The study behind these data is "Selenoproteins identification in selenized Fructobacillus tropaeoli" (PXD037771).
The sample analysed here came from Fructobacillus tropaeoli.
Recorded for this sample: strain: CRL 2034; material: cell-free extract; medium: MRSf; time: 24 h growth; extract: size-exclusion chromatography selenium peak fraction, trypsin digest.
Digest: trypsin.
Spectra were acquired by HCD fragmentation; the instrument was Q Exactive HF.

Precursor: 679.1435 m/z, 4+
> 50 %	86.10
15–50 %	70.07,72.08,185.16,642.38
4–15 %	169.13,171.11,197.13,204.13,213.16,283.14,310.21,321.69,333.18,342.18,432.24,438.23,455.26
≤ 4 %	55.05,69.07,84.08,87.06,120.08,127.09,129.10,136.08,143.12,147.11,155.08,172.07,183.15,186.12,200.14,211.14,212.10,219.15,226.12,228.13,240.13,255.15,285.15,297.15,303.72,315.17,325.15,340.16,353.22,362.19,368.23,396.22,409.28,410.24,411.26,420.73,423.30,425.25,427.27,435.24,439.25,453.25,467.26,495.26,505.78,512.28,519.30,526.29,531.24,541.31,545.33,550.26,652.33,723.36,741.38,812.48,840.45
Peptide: LVPVITDGSAVLGLGNIGPGAGLPIVEGK, 90%
PTMs: none | Elemental formula: C123H209N31O37 | Error: +0.9 ppm | Intensity explained: 83% | Bond coverage: 11 of 28 | Taxon: Fructobacillus tropaeoli | Observed mass: 2712.545 Da
Fragment assignments: 70.07: immonium P; 72.08: immonium V; 84.08: immonium K-NH3; 86.10: immonium L/I; 87.06: immonium N; 127.09: internal GP-CO; 129.10: y1-H2O; 143.12: internal AV-CO; 147.11: y1; 155.08: internal GP; 169.13: internal VP-CO; 171.11: internal AV; 172.07: internal GN; 183.15: internal LP-CO; 185.16: a2; 186.12: y2-H2O; 197.13: internal VP; 200.14: internal NI-CO; 204.13: y2; 211.14: internal LP; 212.10: internal GPG; 213.16: b2; 226.12: internal PGA; 228.13: internal NI; 283.14: internal GPGA; 285.15: internal LGN; 310.21: b3; 315.17: y3-H2O; 321.69: y6++; 333.18: y3; 342.18: internal GLGN; 396.22: internal PGAGL; 409.28: b4; 411.26: internal PVIT; 423.30: internal LPIV; 432.24: y4; 439.25: internal PIVE; 519.30: y11++; 526.29: internal PVITD; 545.33: y5; 642.38: y6; 812.48: y8